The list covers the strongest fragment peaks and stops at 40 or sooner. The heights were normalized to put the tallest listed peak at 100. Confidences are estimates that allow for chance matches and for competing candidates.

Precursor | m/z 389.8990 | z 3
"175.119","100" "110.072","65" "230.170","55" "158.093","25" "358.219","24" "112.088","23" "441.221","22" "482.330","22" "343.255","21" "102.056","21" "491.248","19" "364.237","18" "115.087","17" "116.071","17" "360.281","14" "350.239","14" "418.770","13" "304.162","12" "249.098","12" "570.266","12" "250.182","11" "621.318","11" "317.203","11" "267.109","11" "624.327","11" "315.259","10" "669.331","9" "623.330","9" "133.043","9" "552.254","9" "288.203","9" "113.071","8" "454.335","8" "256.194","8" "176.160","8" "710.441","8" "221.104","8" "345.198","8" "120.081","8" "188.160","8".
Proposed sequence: (tmt)-LRVEHER
Match confidence: 99%
PTMs: a TMT 6/10/11-plex tag on the N-terminus
Elemental formula: C47[13C]4H87N16[15N]O14
Calculated monoisotopic mass: 1166.6723 Da
Precursor mass error: +2.5 ppm
Intensity explained: 66%
Backbone bonds with an ion: 6 of 6
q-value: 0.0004
Protein match: Kinesin-1 heavy chain (Kif5b, Q61768)
Protein positions: 747-753
Protein's organism: Mus musculus
Neutral mass: 1166.675 Da
Order not shown by the fragments: none
Annotation: y1 at 175.119, y2 at 304.162, y3 at 441.221, y4 at 570.266, y5 at 669.331, b1 at 343.255, b2(2+) at 250.182, b4(2+) at 364.237, y1-17 at 158.093, y4-18 at 552.254, b2-17 at 482.330, b4-17 at 710.441, a1 at 315.259, internal-EH-18 at 249.098, internal-EH at 267.109, Imm-E at 102.056, Imm-H at 110.072, Imm-R-17 at 112.088, tag ion at 230.170

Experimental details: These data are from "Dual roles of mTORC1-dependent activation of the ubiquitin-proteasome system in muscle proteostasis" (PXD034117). Sample origin: Mus musculus. Proteolysis: trypsin. Acquisition was done on Q Exactive HF.